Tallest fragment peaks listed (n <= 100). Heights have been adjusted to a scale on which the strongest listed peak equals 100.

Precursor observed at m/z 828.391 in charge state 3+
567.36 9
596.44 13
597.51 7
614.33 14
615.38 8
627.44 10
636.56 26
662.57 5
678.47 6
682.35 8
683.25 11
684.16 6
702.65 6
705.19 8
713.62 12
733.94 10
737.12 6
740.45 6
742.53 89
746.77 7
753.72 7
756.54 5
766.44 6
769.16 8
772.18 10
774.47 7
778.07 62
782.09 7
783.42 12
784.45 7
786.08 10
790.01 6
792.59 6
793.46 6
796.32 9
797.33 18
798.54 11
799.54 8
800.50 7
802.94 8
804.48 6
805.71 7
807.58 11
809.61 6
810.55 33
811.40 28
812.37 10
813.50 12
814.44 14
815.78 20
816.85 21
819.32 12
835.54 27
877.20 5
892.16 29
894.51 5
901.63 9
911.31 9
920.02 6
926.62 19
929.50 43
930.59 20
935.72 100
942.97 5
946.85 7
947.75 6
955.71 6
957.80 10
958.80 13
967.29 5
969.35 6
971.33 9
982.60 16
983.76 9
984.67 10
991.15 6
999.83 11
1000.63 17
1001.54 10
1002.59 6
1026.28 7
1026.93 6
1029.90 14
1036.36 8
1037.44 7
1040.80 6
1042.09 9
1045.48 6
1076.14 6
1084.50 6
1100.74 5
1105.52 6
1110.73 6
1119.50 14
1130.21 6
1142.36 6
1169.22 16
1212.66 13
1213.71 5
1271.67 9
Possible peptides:
- WLNTVSLDAPDPEDFTN(+0.98)GTYVK	95%
PTMs: deamidation on N17; Calculated monoisotopic mass: 2482.1540 Da; Order not shown by the fragments: W1-V5, P10-D11, P12-E13, D14-F15, G18-Y20
Labelled peaks: y5 at 567.36, b5 at 614.33, y11++ at 636.56, y6 at 682.35, y13++ at 742.53, y14++ at 778.07, y7 at 783.42, y7 isotope at 784.45, b7 at 814.44, y15++ at 835.54, y16++ at 892.16, b16++ at 901.63, b8 at 929.50, y17++ at 935.72, b9 at 1000.63, b9 isotope at 1001.54, y9 at 1045.48, b20++ at 1119.50, b21++ at 1169.22, b11 at 1212.66, b11 isotope at 1213.71, y11 at 1271.67

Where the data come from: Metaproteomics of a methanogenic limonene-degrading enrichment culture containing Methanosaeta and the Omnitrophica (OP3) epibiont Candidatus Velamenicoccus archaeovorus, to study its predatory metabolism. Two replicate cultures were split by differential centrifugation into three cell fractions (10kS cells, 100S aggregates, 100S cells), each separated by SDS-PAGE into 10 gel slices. Conditions of this sample: run type: fraction series; organism: Methanosaeta and Candidatus Velamenicoccus archaeovorus (enrichment culture); material: cells; medium: methanogenic medium with limonene as carbon source; extract: 10 000 S pellet (10kS cells); fraction: gel slice 01. The proteins had been digested by trypsin. Measured on LTQ Orbitrap Velos (CID). Fragment masses are of low resolution, good to about 0.5 m/z.